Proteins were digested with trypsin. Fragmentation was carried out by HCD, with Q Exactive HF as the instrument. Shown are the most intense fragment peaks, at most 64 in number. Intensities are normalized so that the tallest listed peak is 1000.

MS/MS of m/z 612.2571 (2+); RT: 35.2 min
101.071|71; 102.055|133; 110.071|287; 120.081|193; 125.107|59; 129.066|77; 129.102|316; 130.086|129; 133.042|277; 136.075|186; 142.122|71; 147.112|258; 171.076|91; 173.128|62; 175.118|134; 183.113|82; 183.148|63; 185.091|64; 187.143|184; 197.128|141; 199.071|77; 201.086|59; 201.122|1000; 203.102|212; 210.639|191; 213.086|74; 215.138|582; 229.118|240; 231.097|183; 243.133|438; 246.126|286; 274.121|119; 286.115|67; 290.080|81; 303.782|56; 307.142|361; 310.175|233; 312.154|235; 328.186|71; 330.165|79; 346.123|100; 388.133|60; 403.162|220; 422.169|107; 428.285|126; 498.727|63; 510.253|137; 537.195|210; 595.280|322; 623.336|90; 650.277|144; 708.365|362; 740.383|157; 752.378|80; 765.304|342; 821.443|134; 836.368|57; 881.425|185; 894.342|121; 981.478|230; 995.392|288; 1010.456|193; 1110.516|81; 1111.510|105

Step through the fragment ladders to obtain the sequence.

At charge 2+, a precursor m/z of 612.2571 gives a neutral mass of 1222.500 Da.

y ladder as read from the C-terminus, with water plus a proton (19.018) as the base:
y1 147.112: +128.094 = K
y2 307.142: +160.030 = C(+57.02)
y3 422.169: +115.027 = D
y4 537.195: +115.026 = D
y5 650.277: +113.082 = L/I
y6 765.304: +115.027 = D
y7 894.342: +129.038 = E
y8 995.392: +101.050 = T
Going from the last y ion to the whole peptide (MH+): 228.11 = a gap that fits D + L/I, or E + V (order open)

b series | from N-terminus | start H+ (1.007):
b2 229.118: +228.111 = a gap that fits D + L/I, or E + V, or M + P (order open)
b3 330.165: +101.047 = T

That gives (228.111 Da)TEDLDDC[+57.0215]K; these steps do not settle the rest. Read L as L or I.

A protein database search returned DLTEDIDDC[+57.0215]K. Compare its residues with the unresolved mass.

DL weighs 228.111, for the gap of 228.111.
The peptide's calculated mass is 1222.502 Da.

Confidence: secure
Peak annotations:
ion	m/z
E immonium	102.055
y1-H2O	129.102
y1-NH3	130.086
C(cam) immonium	133.042
y1	147.112
a2	201.122
b2	229.118
y2	307.142
b3-H2O	312.154
b3	330.165
TED internal	346.123
y3	422.169
y4	537.195
y5	650.277
y6	765.304
y7	894.342
y8	995.392
Likely co-fragmented peptide: LTEEEIAEYK (2+), giving b2 215.138, y2 310.175, y4 510.253, y5 623.336, y6 752.378, y7 881.425, y9 1111.510